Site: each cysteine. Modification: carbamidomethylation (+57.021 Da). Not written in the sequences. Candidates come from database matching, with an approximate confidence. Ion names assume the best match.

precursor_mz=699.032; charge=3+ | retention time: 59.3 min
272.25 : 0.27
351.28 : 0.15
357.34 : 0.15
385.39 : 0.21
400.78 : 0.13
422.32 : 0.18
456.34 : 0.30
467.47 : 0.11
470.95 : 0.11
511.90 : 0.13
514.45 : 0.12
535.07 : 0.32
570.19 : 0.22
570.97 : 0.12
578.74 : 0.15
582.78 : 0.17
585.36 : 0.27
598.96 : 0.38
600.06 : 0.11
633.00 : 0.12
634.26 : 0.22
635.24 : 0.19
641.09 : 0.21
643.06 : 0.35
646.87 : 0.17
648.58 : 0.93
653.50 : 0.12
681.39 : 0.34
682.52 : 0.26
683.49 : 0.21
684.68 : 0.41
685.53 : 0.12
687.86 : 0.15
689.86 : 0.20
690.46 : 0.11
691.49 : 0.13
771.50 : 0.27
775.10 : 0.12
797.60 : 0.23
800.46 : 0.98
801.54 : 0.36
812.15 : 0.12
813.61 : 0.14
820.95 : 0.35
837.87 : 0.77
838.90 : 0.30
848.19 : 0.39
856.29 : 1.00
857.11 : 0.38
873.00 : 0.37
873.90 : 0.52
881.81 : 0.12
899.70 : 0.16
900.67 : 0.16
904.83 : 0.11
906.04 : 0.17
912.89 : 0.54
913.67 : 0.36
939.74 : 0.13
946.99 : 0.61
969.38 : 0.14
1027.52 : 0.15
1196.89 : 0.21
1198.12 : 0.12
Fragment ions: b3 272.25, y3 351.28, a4 357.34, b4 385.39, y7 2+ 400.78, y4 422.32, b5 456.34, y9 2+ 514.45, b11 2+ 535.07, y10 2+ 578.74, y5 585.36, b12 2+ 598.96, b13 2+ 648.58, y6-H2O 681.39, y7 800.46, y7 isotope 801.54, b16 2+ 837.87, y16 2+ 856.29, b17 2+ 873.00, y8 899.70, y17 2+ 912.89, b10 939.74, y18 2+ 969.38, y9 1027.52
Candidates, best first:
* SALIAGQNLAEQVTNYAFGK [0.99]
Elemental formula: C93H147N25O30; Calculated monoisotopic mass: 2094.0746 Da; Intensity explained: 50%; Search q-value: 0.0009; Protein: Uncharacterized protein (ACA1_261490, L8GFU3); Order not fixed by the main ion series: S1-A2, G6-A10, T14-N15, F18-K20

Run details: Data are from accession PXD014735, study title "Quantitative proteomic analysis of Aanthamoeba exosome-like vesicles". The sample was sourced from Acanthamoeba castellanii. Sample details: strain: ATCC 30010; material: extracellular vesicles from culture supernatant; medium: PYG medium (proteose peptone yeast extract glucose); extract: exosome-like vesicle protein, trypsin digest, desalted. Proteins were digested with trypsin. The peptide ions were fragmented by CID; the mass spectrometer was LTQ Orbitrap. MS2 resolution: low (0.5 m/z tolerance).